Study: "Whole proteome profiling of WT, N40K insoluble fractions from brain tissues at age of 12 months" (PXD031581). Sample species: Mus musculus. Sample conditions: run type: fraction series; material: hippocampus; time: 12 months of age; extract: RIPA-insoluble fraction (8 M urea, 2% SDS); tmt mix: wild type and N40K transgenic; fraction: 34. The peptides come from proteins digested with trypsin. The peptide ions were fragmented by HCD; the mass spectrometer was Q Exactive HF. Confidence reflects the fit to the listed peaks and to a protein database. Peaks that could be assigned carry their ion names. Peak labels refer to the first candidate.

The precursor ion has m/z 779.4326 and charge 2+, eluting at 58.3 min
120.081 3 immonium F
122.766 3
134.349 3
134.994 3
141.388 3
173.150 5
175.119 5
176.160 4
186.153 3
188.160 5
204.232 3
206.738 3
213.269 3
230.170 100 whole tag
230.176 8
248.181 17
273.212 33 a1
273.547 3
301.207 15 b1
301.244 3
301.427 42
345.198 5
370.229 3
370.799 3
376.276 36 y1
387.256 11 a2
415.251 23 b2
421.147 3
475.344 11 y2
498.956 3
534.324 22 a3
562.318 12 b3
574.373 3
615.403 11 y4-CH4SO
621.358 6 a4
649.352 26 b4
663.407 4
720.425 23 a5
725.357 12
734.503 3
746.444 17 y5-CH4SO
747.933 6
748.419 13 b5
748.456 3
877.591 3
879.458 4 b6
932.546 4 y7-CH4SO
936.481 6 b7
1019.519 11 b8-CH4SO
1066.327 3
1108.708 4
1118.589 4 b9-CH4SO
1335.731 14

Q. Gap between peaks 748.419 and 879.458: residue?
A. The two peaks differ by 131.039; this matches methionine (M), residue mass 131.040.

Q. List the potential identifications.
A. {"(+229.16)-ANFSVMGM(+15.99)VK(+229.16)": "90%", "(+229.16)-ANFSVM(+15.99)GMVK(+229.16)": "5%"}

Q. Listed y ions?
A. y1 and y2.

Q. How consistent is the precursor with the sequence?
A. The mass error is +2.9 ppm, as the calculated m/z is 779.4303.

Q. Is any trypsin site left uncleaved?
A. No missed cleavages.

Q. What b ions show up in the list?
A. b1, b2, b3, b4, b5, b6 and b7.